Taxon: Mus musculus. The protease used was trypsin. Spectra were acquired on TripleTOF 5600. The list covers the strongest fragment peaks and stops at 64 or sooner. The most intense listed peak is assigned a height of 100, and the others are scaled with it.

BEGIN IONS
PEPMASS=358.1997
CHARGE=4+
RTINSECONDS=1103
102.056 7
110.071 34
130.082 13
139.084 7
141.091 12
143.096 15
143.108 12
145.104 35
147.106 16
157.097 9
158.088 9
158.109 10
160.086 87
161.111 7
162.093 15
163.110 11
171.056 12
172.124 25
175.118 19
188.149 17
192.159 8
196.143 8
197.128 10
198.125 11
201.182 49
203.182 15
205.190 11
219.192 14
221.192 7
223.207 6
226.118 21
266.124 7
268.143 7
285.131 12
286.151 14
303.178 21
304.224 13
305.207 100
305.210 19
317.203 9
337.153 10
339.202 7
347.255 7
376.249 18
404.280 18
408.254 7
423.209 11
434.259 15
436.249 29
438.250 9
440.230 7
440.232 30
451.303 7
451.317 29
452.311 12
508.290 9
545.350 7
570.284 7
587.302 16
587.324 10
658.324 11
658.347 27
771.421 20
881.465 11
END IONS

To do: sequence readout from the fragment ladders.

Neutral precursor mass: 1428.770 Da, from m/z 358.1997 at charge 4+.

y ions: C-terminus first, starting mass water plus a proton (19.018):
y1 175.118: +156.100 = R
y2 303.178: +128.060 = Q
y3 440.232: +137.054 = H
y4 587.302: +147.070 = F
y5 658.347: +71.045 = A
y6 771.421: +113.074 = L/I
What is left from the last y ion to MH+: 658.36 = a gap (residues unknown)

The steps fix (658.36 Da)LAFHQR, where a mass stands for residues that they leave open. Mass does not tell L from I, so L stands for either.

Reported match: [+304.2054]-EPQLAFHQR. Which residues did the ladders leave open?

[+304.2054]-EPQ weighs 658.359, for the gap of 658.36.
The peptide's calculated mass is 1428.778 Da.

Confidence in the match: 0.99
Identified fragments: 175.12 = y1, 303.18 = y2, 440.23 = y3, 587.30 = y4, 658.35 = y5, 771.42 = y6, 434.26 = b1, 286.15 = y2-17, 423.21 = y3-17, 570.28 = y4-17, 339.20 = internal-PQL, 110.07 = immonium H, 305.21 = cleaved tag